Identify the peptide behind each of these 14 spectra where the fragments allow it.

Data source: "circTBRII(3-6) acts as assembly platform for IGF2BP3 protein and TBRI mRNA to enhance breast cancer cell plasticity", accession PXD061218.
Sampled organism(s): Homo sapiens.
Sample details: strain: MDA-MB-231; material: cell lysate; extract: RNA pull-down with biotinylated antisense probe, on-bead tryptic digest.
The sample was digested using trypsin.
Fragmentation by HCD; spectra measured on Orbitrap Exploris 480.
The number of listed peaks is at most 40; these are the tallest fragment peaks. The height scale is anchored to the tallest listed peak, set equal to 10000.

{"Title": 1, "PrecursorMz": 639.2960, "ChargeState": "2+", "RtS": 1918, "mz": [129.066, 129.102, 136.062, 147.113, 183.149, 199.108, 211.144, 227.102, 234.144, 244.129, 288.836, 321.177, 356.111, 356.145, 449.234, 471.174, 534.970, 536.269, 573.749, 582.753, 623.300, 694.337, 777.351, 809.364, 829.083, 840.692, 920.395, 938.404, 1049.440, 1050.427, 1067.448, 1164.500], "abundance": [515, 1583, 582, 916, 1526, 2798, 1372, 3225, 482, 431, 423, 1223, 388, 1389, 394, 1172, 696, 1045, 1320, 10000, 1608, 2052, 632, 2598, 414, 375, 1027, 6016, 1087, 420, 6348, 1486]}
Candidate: LPEEDASSQSSK
P(correct): 0.99
Calculated monoisotopic mass: 1276.5783 Da; Share of listed intensity explained: 92%; Cleavages seen: 11 of 11; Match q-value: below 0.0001
Peak identities: 147.113 y1, 234.144 y2, 321.177 y3, 449.234 y4, 536.269 y5, 623.300 y6, 694.337 y7, 809.364 y8, 938.404 y9, 1067.448 y10, 1164.500 y11, 582.753 y11++, 211.144 b2, 129.102 y1-H2O, 920.395 y9-H2O, 1049.440 y10-H2O, 1050.427 y10-NH3, 573.749 y11-H2O++, 183.149 a2, 199.108 PE-CO internal, 227.102 PE internal, 356.145 PEE internal, 471.174 PEED internal

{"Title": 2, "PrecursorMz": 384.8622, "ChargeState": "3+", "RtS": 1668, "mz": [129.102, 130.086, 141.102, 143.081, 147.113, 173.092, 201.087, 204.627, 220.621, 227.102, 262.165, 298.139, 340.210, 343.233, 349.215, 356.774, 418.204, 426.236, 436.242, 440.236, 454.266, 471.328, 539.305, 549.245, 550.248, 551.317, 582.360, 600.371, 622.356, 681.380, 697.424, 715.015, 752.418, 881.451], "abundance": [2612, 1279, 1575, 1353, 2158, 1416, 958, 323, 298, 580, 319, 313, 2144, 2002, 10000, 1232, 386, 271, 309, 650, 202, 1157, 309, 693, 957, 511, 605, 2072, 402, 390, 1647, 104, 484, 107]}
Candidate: AEAEAAAVHGAR
P(correct): 0.90
Calculated monoisotopic mass: 1151.5683 Da; Share of listed intensity explained: 12%; Cleavages seen: 6 of 11; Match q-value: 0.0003
Peak identities: 440.236 y4, 220.621 y4++, 539.305 y5, 681.380 y7, 752.418 y8, 881.451 y9, 201.087 b2, 173.092 a2

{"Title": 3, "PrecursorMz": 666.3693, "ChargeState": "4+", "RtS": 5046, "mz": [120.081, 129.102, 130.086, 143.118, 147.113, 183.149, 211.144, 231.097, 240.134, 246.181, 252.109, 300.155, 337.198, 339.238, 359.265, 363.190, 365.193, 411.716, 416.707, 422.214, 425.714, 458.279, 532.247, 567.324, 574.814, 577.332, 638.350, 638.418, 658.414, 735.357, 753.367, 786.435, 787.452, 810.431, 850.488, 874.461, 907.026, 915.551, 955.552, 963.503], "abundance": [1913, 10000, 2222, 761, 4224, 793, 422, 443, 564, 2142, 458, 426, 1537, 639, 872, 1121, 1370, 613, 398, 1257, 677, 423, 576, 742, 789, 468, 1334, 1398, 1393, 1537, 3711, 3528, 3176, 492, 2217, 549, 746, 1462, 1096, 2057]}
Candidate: LGGHGPSFPLKGITEQQKEGLEIVK
P(correct): 0.99
Calculated monoisotopic mass: 2661.4490 Da; Share of listed intensity explained: 91%; Cleavages seen: 14 of 24; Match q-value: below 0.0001
Peak identities: 147.113 y1, 246.181 y2, 359.265 y3, 658.414 y6, 787.452 y7, 915.551 y8, 458.279 y8++, 786.435 y14++, 850.488 y15++, 567.324 y15+++, 907.026 y16++, 955.552 y17++, 365.193 b4, 422.214 b5, 753.367 b8, 425.714 b9++, 963.503 b10, 574.814 b12++, 810.431 b16++, 874.461 b17++, 129.102 y1-H2O, 130.086 y1-NH3, 577.332 y10-H2O++, 735.357 b8-H2O, 416.707 b9-H2O++, 143.118 a2, 337.198 a4, 183.149 PL-CO internal, 211.144 PL internal, 231.097 TE internal, 252.109 GGH internal, 300.155 EGL internal, 339.238 PLK internal, 120.081 Imm-F

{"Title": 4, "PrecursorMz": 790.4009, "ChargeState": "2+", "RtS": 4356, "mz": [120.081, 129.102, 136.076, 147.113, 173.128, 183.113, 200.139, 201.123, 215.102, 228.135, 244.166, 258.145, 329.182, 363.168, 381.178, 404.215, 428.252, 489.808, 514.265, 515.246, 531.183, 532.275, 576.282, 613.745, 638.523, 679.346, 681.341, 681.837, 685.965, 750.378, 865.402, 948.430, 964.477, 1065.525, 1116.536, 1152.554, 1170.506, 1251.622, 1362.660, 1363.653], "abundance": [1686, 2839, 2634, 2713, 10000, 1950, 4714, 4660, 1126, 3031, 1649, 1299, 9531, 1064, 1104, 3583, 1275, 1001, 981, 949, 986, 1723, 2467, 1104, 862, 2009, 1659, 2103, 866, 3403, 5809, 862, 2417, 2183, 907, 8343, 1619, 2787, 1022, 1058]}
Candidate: TVQVSTVDAFQGAEK
P(correct): 0.99
Calculated monoisotopic mass: 1578.7890 Da; Share of listed intensity explained: 83%; Cleavages seen: 11 of 14; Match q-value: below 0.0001
Peak identities: 147.113 y1, 404.215 y4, 532.275 y5, 679.346 y6, 750.378 y7, 865.402 y8, 964.477 y9, 1065.525 y10, 1152.554 y11, 1251.622 y12, 201.123 b2, 329.182 b3, 428.252 b4, 129.102 y1-H2O, 258.145 y2-H2O, 514.265 y5-H2O, 515.246 y5-NH3, 1362.660 y13-NH3, 681.341 y13-H2O++, 681.837 y13-NH3++, 183.113 b2-H2O, 173.128 a2, 200.139 VQ-CO internal, 215.102 VD internal, 228.135 VQ internal, 120.081 Imm-F, 1363.653 y13-NH3 M+1

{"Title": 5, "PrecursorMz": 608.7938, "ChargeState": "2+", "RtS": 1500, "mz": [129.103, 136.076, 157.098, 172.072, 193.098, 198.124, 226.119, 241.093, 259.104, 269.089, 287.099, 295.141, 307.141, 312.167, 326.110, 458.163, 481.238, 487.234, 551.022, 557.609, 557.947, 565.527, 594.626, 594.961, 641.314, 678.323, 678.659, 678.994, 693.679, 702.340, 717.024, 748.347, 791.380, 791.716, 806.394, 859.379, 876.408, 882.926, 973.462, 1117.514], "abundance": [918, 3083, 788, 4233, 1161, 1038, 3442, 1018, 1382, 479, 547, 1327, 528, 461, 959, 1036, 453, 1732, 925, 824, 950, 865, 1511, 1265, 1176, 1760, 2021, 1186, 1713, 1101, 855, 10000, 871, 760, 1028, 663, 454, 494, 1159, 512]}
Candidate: VGSPQPSSSGGEK
P(correct): 0.90
Calculated monoisotopic mass: 1215.5731 Da; Share of listed intensity explained: 35%; Cleavages seen: 5 of 12; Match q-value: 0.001
Peak identities: 748.347 y8, 876.408 y9, 973.462 y10, 487.234 y10++, 1117.514 y12, 157.098 b2, 859.379 y9-NH3, 226.119 b3-H2O, 129.103 a2

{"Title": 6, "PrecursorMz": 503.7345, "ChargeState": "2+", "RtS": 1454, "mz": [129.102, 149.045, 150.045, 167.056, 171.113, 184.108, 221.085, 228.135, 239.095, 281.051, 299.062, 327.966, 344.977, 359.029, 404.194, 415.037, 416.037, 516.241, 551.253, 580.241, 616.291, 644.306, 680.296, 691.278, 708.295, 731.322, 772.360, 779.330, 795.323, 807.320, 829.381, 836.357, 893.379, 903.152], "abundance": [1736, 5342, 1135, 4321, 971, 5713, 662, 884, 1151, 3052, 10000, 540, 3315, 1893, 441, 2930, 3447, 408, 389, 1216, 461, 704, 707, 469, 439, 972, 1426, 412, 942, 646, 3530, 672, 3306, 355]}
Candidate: IGGAQEM[Oxidation]ER
P(correct): 0.90
Calculated monoisotopic mass: 1005.4549 Da; Share of listed intensity explained: 21%; Cleavages seen: 5 of 8; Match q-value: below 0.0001
Peak identities: 580.241 y4, 708.295 y5, 779.330 y6, 836.357 y7, 893.379 y8, 171.113 b2, 228.135 b3, 516.241 y4-CH4SO, 691.278 y5-NH3, 772.360 y7-CH4SO, 829.381 y8-CH4SO

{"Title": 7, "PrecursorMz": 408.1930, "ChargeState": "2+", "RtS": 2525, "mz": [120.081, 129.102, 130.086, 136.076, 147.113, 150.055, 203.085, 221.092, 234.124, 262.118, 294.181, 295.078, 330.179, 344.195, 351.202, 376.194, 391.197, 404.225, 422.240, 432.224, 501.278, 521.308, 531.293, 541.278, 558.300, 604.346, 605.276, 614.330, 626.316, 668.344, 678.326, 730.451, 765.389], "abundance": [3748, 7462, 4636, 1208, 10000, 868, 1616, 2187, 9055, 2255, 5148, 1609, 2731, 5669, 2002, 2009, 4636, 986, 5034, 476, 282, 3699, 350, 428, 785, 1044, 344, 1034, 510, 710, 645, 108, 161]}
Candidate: M[Oxidation]M[Oxidation]VAGFK
P(correct): 0.99
Calculated monoisotopic mass: 814.3717 Da; Share of listed intensity explained: 57%; Cleavages seen: 6 of 6; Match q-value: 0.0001
Peak identities: 147.113 y1, 294.181 y2, 351.202 y3, 422.240 y4, 521.308 y5, 668.344 y6, 295.078 b2, 129.102 y1-H2O, 130.086 y1-NH3, 604.346 y6-CH4SO, 605.276 b6-CH4SO, 376.194 precursor-CH4SO++, 120.081 Imm-F

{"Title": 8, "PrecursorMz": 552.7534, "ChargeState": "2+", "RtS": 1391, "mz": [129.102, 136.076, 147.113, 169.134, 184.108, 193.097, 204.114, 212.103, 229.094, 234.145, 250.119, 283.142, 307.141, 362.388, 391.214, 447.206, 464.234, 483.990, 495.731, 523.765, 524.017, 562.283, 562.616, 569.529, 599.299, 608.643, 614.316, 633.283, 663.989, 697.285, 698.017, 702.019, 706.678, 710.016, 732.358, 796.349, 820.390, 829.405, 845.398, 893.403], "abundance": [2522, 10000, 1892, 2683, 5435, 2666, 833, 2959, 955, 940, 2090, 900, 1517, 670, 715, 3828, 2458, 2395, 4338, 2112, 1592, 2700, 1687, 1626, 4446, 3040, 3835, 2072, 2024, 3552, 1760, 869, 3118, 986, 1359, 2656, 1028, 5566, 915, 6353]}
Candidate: NPPVNSDM[Oxidation]SK
P(correct): 0.99
Calculated monoisotopic mass: 1103.4917 Da; Share of listed intensity explained: 41%; Cleavages seen: 6 of 9; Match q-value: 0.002
Peak identities: 147.113 y1, 234.145 y2, 697.285 y6, 796.349 y7, 893.403 y8, 447.206 y8++, 495.731 y9++, 212.103 b2, 129.102 y1-H2O, 633.283 y6-CH4SO, 829.405 y8-CH4SO, 184.108 a2

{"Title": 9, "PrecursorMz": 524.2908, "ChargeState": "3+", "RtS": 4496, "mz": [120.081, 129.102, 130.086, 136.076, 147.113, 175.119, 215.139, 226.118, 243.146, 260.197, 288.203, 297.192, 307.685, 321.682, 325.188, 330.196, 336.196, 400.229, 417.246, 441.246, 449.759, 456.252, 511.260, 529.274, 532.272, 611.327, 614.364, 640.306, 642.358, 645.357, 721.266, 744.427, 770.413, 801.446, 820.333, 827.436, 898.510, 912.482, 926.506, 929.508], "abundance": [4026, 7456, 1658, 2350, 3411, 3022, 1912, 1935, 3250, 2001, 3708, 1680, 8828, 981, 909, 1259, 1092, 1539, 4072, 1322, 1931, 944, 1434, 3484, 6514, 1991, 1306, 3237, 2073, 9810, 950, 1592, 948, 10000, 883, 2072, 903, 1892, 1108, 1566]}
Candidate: RKDEIQGVIDEIR
P(correct): 0.99
Calculated monoisotopic mass: 1569.8475 Da; Share of listed intensity explained: 53%; Cleavages seen: 10 of 12; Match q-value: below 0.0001
Peak identities: 175.119 y1, 288.203 y2, 417.246 y3, 532.272 y4, 645.357 y5, 744.427 y6, 801.446 y7, 929.508 y8, 400.229 b3, 529.274 b4, 642.358 b5, 321.682 b5++, 770.413 b6, 827.436 b7, 926.506 b8, 912.482 y8-NH3, 456.252 y8-H2O++, 511.260 b4-H2O, 614.364 a5, 898.510 a8

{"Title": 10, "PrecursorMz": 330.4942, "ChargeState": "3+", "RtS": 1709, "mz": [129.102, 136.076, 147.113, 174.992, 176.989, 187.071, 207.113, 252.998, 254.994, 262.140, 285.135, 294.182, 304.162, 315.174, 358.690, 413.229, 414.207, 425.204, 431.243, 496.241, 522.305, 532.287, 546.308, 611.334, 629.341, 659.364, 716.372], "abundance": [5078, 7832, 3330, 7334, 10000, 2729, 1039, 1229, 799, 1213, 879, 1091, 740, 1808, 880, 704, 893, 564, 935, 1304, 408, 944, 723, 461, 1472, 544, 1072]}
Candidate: SGESPTHFK
P(correct): 0.99
Calculated monoisotopic mass: 988.4614 Da; Share of listed intensity explained: 32%; Cleavages seen: 6 of 8; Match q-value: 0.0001
Peak identities: 147.113 y1, 294.182 y2, 431.243 y3, 532.287 y4, 629.341 y5, 315.174 y5++, 716.372 y6, 358.690 y6++, 129.102 y1-H2O, 413.229 y3-H2O, 611.334 y5-H2O

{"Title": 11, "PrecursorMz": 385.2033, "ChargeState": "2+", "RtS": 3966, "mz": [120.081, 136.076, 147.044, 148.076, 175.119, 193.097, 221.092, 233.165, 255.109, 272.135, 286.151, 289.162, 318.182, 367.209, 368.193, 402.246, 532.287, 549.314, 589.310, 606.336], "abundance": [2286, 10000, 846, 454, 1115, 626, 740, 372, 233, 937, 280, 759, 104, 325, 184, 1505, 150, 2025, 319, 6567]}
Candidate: GYIFGGR
P(correct): 0.70
Next best: YGIFGGR (0.10)
These differ by one swap of neighbours.
Peak identities (top candidate): 175.119 y1, 289.162 y3, 549.314 y5, 221.092 b2, 272.135 y3-NH3, 532.287 y5-NH3, 193.097 a2, 318.182 IFG internal, 120.081 Imm-F, 136.076 Imm-Y

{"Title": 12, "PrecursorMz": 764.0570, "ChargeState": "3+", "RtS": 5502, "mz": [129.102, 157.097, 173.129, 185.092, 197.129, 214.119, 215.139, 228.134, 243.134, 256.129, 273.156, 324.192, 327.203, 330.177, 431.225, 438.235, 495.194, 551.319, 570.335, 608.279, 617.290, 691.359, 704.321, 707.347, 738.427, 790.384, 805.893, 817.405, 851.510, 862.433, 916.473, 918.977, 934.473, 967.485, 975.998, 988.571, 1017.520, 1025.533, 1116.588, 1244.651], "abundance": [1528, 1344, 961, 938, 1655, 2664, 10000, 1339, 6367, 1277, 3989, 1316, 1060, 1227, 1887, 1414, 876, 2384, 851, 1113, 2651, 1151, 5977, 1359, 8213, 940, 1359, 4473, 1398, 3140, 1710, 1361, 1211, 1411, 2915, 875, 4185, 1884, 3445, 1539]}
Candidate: SPTMEQAVQTASAHLPAPAAVGR
P(correct): 0.60
Peak identities: 570.335 y6, 738.427 y8, 851.510 y9, 988.571 y10, 185.092 b2, 157.097 a2

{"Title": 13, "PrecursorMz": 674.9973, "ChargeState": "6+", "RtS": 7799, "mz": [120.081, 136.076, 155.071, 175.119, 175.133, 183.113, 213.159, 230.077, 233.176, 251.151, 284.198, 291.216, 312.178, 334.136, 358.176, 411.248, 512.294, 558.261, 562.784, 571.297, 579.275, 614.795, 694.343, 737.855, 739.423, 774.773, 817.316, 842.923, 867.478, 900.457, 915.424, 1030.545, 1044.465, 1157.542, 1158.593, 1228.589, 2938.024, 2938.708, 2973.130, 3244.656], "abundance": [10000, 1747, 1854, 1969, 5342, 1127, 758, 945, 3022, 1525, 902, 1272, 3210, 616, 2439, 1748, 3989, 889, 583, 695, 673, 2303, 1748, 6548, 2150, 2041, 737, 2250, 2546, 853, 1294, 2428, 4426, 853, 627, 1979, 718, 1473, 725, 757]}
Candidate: [Gln->pyro-Glu]-QVFAENKDEIALVLFGTDGTDNPLSGGDQYQNITVHR
P(correct): 0.90
Calculated monoisotopic mass: 4043.9501 Da; Share of listed intensity explained: 74%; Cleavages seen: 17 of 36; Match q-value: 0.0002
Peak identities: 175.119 y1, 312.178 y2, 411.248 y3, 512.294 y4, 739.423 y6, 867.478 y7, 1030.545 y8, 1158.593 y9, 694.343 y12++, 737.855 y13++, 842.923 y15++, 358.176 b3, 558.261 b5, 915.424 b8, 1044.465 b9, 1157.542 b10, 579.275 b10++, 1228.589 b11, 614.795 b11++, 571.297 y9-NH3++, 183.113 a2, 213.159 LV internal, 230.077 DN internal, 284.198 ALV internal, 120.081 Imm-F, 136.076 Imm-Y

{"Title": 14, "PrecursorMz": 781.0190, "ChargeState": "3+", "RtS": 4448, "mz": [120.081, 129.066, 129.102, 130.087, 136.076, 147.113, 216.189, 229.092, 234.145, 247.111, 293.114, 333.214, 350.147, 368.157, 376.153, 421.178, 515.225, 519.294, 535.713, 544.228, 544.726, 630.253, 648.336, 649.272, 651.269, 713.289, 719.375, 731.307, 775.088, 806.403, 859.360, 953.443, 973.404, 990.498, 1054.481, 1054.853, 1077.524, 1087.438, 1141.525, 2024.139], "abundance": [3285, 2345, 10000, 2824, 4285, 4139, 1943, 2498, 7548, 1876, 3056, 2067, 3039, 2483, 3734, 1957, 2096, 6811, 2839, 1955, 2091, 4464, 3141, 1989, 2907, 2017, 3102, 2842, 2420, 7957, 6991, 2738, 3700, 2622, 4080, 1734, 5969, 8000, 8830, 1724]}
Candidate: ETHFDTQNNISTM[Oxidation]SAEWVSK
P(correct): 0.99
Calculated monoisotopic mass: 2340.0328 Da; Share of listed intensity explained: 81%; Cleavages seen: 17 of 19; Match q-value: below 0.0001
Peak identities: 147.113 y1, 234.145 y2, 333.214 y3, 519.294 y4, 648.336 y5, 719.375 y6, 806.403 y7, 953.443 y8, 1054.481 y9, 1141.525 y10, 368.157 b3, 515.225 b4, 630.253 b5, 731.307 b6, 859.360 b7, 973.404 b8, 1087.438 b9, 544.228 b9++, 129.102 y1-H2O, 130.087 y1-NH3, 990.498 y9-CH4SO, 1077.524 y10-CH4SO, 350.147 b3-H2O, 713.289 b6-H2O, 421.178 b7-H2O++, 535.713 b9-NH3++, 229.092 NN internal, 120.081 Imm-F, 544.726 b9++ M+1